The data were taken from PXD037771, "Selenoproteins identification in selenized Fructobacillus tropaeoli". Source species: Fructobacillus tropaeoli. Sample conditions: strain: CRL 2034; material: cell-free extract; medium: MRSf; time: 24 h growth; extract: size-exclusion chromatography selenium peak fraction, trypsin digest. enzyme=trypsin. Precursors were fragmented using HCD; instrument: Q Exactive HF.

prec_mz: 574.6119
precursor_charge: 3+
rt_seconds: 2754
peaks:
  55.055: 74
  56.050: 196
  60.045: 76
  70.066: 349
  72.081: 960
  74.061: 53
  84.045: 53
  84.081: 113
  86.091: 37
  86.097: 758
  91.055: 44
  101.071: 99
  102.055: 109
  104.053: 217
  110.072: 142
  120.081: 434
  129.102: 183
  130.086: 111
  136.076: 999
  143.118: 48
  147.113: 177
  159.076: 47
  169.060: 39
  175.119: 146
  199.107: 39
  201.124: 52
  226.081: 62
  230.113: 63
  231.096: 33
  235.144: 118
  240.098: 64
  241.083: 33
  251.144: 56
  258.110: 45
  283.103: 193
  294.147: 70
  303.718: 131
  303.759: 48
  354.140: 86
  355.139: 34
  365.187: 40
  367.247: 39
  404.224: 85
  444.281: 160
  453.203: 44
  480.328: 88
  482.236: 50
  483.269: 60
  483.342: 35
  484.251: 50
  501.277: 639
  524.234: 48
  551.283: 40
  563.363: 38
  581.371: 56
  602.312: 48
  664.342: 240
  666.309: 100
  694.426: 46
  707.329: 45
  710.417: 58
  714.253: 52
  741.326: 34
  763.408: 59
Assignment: SGIHSGDSFAVYPTQR
Confidence: probable
Chemical formula: C75H112N22O25 | Calculated monoisotopic mass: 1720.8169 Da | Precursor error: -1.8 ppm | Explained intensity: 62% | Cleavages seen: 6 of 15
Peak assignments: [(60.045, "a1"), (70.066, "P immonium"), (72.081, "V immonium"), (74.061, "T immonium"), (84.045, "Q-NH3 immonium"), (86.097, "L/I immonium"), (101.071, "Q immonium"), (110.072, "H immonium"), (120.081, "F immonium"), (136.076, "Y immonium"), (175.119, "y1"), (199.107, "internal-PT"), (230.113, "internal-TQ"), (251.144, "y4(2+)"), (404.224, "y3"), (482.236, "b5"), (483.269, "y4-H2O"), (484.251, "y4-NH3"), (501.277, "y4"), (664.342, "y5"), (763.408, "y6")]